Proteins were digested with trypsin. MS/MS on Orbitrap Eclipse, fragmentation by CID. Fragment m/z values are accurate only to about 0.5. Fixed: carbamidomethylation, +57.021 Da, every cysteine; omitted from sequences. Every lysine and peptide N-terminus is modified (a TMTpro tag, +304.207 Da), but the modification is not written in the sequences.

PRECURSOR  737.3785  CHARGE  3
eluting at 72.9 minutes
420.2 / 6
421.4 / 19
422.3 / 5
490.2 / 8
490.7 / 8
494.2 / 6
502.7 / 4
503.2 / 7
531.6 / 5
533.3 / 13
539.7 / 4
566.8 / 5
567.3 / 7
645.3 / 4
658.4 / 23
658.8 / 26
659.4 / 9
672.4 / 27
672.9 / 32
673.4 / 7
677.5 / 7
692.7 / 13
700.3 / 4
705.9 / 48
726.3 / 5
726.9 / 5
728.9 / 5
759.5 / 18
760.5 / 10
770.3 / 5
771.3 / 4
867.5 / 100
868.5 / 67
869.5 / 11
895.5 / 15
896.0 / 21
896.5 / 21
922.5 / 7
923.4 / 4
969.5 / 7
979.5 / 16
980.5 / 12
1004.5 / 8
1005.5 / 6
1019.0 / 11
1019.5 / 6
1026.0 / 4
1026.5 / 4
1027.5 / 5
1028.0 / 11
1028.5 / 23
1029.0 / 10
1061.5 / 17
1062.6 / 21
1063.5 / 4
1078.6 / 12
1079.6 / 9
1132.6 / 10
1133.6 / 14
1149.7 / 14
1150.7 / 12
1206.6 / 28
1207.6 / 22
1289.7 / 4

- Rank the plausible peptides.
  DLPEYGVAGHPAYDFVR
Conf.: 0.99

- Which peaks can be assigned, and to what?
  420.2 [b1] | 421.4 [y3] | 422.3 [y3 isotope] | 533.3 [b2] | 672.4 [b10 2+] | 726.3 [y13 2+] | 759.5 [b4] | 760.5 [b4 isotope] | 770.3 [y6] | 867.5 [y7] | 868.5 [y7 isotope] | 895.5 [b14 2+] | 922.5 [b5] | 923.4 [b5 isotope] | 979.5 [b6] | 980.5 [b6 isotope] | 1004.5 [y8] | 1005.5 [y8 isotope] | 1019.0 [b16 2+] | 1061.5 [y9] | 1078.6 [b7] | 1079.6 [b7 isotope] | 1132.6 [y10] | 1149.7 [b8] | 1150.7 [b8 isotope] | 1206.6 [b9] | 1207.6 [b9 isotope]